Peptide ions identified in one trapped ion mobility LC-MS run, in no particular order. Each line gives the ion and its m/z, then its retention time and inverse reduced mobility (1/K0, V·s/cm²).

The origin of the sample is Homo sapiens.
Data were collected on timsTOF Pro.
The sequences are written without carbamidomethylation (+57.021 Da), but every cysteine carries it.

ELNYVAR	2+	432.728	27.3	0.795
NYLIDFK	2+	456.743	61.0	0.812
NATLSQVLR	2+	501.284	42.1	0.831
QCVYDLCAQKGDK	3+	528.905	29.8	0.836
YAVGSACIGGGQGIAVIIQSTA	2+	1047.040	88.7	1.204
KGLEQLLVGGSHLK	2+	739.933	47.9	1.084
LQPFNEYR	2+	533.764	40.4	0.854
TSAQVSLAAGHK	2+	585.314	19.6	0.930
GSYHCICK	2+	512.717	3.8	0.836
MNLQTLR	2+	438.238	37.2	0.792
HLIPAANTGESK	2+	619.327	23.5	0.930
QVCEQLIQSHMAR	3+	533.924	38.1	0.820
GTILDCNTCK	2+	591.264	29.2	0.880
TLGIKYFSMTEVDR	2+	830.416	65.6	1.080
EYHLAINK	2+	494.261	29.0	0.834
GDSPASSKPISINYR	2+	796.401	36.0	1.022
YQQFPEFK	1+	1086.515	46.1	1.320
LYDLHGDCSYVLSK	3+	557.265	50.0	0.799
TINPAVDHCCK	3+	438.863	19.7	0.776
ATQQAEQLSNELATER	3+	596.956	44.6	0.856
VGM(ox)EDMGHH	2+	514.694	8.2	0.821
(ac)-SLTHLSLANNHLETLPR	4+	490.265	50.6	0.841
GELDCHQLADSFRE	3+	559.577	48.0	0.792
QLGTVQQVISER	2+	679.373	48.5	0.959
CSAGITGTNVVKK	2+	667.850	23.8	1.001
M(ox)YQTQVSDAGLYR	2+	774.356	41.7	1.016
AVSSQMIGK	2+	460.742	23.8	0.792
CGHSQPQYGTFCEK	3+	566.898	25.6	0.809
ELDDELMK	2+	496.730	43.4	0.850
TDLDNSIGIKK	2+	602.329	64.4	0.935
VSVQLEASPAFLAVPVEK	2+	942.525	82.0	1.146
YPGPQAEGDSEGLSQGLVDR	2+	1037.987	52.9	1.161
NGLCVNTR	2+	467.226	22.3	0.811
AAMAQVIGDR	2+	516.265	35.3	0.840
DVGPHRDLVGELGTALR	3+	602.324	57.9	0.825
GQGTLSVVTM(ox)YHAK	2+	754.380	37.3	1.051